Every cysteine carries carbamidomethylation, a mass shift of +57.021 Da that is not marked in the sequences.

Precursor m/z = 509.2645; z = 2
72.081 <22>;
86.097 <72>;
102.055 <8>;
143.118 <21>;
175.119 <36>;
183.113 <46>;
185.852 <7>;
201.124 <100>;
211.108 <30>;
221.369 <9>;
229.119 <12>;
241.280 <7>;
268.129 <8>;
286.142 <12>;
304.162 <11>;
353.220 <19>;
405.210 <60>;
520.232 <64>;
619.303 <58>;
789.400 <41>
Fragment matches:
mz,ion
175.119,y1+
304.162,y2+
405.210,y3+
520.232,y4+
619.303,y5+
789.400,y7+
229.119,b2+
286.142,b3+
211.108,b2-H2O+
268.129,b3-H2O+
102.055,a1+
201.124,a2+
72.081,V immonium
86.097,L/I immonium
Top hit: EVGLVDTER
Match probability: 99%
Runners-up: none in contention
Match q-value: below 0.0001; Precursor neutral mass: 1016.514 Da

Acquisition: Species in the dataset: Streptococcus pneumoniae TIGR4 and Streptococcus pneumoniae D39. Sample details: strain: D39; genotype: wild type; material: cell lysate; extract: size-exclusion fractions 4-5, >10 kDa, SDS-PAGE band. The digestion used trypsin. The instrument was Q Exactive HF.